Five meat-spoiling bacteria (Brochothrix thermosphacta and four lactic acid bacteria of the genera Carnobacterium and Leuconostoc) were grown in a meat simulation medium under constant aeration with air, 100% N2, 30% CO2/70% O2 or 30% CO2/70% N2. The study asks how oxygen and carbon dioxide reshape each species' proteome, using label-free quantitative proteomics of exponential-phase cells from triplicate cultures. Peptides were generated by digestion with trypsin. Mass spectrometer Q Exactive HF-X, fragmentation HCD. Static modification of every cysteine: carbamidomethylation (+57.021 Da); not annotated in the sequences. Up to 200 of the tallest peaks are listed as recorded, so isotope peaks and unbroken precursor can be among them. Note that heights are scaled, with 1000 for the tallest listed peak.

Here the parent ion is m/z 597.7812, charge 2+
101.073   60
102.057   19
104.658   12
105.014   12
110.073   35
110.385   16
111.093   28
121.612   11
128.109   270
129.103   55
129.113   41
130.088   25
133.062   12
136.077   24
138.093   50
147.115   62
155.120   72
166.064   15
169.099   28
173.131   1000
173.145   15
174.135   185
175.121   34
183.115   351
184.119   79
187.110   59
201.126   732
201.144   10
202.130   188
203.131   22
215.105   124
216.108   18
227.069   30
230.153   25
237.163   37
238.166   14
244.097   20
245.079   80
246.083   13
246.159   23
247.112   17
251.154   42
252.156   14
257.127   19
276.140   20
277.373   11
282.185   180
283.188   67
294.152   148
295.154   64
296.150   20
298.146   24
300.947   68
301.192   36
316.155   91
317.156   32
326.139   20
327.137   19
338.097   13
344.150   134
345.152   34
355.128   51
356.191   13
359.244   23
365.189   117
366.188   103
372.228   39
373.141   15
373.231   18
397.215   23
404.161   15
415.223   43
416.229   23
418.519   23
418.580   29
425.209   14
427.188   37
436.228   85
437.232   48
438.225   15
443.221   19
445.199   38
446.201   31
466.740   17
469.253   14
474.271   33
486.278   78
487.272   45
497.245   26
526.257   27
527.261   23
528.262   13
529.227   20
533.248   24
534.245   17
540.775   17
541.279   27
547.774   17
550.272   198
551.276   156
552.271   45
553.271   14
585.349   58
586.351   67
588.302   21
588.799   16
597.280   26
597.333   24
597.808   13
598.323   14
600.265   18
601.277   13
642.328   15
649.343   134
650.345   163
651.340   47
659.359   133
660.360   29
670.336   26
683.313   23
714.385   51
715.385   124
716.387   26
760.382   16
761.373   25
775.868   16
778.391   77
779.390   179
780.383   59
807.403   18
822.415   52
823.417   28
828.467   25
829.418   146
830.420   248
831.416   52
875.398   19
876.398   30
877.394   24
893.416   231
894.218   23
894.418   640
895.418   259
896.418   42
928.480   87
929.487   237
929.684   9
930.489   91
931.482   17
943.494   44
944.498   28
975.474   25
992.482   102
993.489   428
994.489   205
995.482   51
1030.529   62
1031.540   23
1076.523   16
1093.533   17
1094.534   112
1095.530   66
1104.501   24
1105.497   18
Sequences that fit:
1. EDQYGQDLAR: probable
Modified residues: none | Elemental formula: C49H75N15O20 | Theoretical neutral mass: 1193.5313 Da | Bonds covered: 7 of 9 | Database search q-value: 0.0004 | Protein match: NADH:flavin oxidoreductase/NADH oxidase (RAK27_05740, A0AAW9K340) | Species: Carnobacterium maltaromaticum | Order not shown by the fragments: E1-D2, G5-Q6
Peak labels: 659.36: y6; 245.08: b2; 101.07: immonium Q; 822.42: y7; 355.13: b3-H2O; 175.12: y1; 474.27: y4; 227.07: b2-H2O; 660.36: y6 M+1; 823.42: y7 M+1; 136.08: immonium Y; 246.16: y2; 359.24: y3; 102.06: a1; 466.74: y8-H2O++; 642.33: y6-NH3; 373.14: b3; 246.08: b2 M+1
Probable co-eluting peptide: VTVDEVNAAM[Oxidation]K (2+), giving 147.12: y1; 201.13: b2; 294.15: y2; 365.19: y3; 415.22: b4; 436.23: y4; 550.27: y5; 649.34: y6; 893.42: y8; 992.48: y9; 1093.53: y10